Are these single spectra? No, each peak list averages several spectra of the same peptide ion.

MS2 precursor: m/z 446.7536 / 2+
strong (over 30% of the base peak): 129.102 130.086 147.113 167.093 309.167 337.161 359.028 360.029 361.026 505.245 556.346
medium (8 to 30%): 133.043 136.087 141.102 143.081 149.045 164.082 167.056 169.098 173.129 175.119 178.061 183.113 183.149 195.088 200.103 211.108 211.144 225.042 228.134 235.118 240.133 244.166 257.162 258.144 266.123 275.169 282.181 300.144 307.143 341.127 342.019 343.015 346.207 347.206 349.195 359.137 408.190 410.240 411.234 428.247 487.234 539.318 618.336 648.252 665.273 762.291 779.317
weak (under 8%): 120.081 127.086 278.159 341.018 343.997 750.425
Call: AAGHPLAQK (confidence 99%)
Chemical formula: C39H65N13O11
Bonds covered: 7 of 8
Protein: Leucine--tRNA ligase (leuS, P07813)
Position in protein: 262-270
Stretches of unproven order: P5-L6
Labelled peaks: 556.346 = y5; 129.102 = y1-H2O; 309.167 = a4; 147.113 = y1; 130.086 = y1-NH3; 337.161 = b4; 346.207 = y3; 258.144 = y2-NH3; 410.240 = PLAQ internal; 282.181 = PLA internal; 618.336 = b7; 143.081 = b2; 266.123 = AGH internal; 411.234 = y8++; 539.318 = y5-NH3; 257.162 = y2-H2O; 275.169 = y2; 347.206 = y6++; 200.103 = b3; 750.425 = y7

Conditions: organism=Escherichia coli. The fragmentation method was HCD.